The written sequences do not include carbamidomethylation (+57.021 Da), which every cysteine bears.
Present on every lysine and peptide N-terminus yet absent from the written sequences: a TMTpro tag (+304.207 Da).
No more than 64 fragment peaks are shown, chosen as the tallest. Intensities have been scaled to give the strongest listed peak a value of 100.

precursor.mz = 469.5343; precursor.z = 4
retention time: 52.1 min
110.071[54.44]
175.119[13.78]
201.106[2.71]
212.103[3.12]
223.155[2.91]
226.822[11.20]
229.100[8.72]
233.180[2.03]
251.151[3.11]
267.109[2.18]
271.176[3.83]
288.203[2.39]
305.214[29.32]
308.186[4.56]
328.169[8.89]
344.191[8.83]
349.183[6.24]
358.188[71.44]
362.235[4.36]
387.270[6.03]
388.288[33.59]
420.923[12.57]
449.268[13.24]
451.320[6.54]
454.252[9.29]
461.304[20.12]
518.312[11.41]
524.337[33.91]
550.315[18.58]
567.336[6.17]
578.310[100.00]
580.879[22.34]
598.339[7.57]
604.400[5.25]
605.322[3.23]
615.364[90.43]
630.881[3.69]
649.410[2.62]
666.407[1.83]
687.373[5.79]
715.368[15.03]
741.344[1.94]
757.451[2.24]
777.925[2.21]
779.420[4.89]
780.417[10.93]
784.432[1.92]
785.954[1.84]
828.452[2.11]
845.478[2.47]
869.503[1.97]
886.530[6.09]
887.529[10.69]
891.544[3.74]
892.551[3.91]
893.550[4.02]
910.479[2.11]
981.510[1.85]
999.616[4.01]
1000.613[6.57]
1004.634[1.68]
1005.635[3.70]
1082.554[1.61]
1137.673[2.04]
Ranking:
  GSEHLKPMVLR | 99%
Chemical formula: C71[13C]14H145N19[15N]4O21S
Theoretical neutral mass: 1874.1057 Da
Mass error: +1.3 ppm
Cleavages seen: 10 of 10
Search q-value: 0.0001
Organism: Bdellovibrio bacteriovorus
Fragment matches: imm(H) at 110.07 | y1+ at 175.12 | int. PM-CO at 201.11 | int. HL-CO at 223.16 | int. PM at 229.10 | int. HL at 251.15 | int. EH at 267.11 | y2-NH3+ at 271.18 | y2+ at 288.20 | cleaved tag at 305.21 | y5++ at 308.19 | int. PMV at 328.17 | b4-H2O++ at 349.18 | b4++ at 358.19 | b1+ at 362.24 | y3+ at 387.27 | b6+++ at 420.92 | b2+ at 449.27 | y4+ at 518.31 | y6++ at 524.34 | a3+ at 550.32 | b3+ at 578.31 | y7++ at 580.88 | y5-NH3+ at 598.34 | y5+ at 615.36 | b6++ at 630.88 | y8++ at 649.41 | a4+ at 687.37 | b4+ at 715.37 | y10++ at 757.45 | b9-NH3++ at 785.95 | b5+ at 828.45

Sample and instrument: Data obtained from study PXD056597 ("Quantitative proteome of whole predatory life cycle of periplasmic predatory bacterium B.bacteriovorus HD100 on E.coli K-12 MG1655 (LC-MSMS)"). Organism: Bdellovibrio bacteriovorus HD100. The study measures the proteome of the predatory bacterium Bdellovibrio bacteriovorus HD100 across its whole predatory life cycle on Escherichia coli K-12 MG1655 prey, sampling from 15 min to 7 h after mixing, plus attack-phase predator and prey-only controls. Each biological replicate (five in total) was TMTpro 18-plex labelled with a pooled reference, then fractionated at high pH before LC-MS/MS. Experimental condition: strain: HD100 and K-12 MG1655; material: cell pellet; genotype: wild type; medium: Ca/HEPES buffer. Protease: trypsin. Instrument | Orbitrap Fusion Lumos.